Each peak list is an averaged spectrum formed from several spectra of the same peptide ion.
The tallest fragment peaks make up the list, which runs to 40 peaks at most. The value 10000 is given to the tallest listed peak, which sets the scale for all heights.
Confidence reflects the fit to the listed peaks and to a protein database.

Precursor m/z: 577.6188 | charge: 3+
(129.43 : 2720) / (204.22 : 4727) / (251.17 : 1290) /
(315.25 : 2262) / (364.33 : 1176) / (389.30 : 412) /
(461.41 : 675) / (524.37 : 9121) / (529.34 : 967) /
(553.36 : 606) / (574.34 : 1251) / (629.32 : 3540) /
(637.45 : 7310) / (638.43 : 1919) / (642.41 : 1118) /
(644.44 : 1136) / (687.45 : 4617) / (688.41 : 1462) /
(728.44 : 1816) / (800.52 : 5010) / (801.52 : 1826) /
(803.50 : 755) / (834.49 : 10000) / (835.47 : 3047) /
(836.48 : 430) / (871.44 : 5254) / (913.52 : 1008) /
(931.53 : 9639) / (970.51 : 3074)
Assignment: IC[+57.0215]HILYPGDESLEGK, probability 90%
Modified residues: carbamidomethylation on C2 | Elemental formula: C76H119N19O25S | Monoisotopic mass: 1729.8345 Da | Share of listed intensity explained: 65% | Backbone bonds with an ion: 6 of 14 | Stretches of unproven order: I1-I4, D9-E13, G14-K15
Ions assigned: y2 = 204.22, y7^2 = 389.30, y8 = 834.49, y9 = 931.53, b4 = 524.37, b5 = 637.45, b6 = 800.52, y3-H2O = 315.25, y6-H2O = 644.44, y9-H2O = 913.52, b5 iso1 = 638.43, b6 iso1 = 801.52, y8 iso1 = 835.47

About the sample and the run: Taxon: Zea mays. Fragmentation was carried out by HCD. Fragment m/z values are accurate only to about 0.5.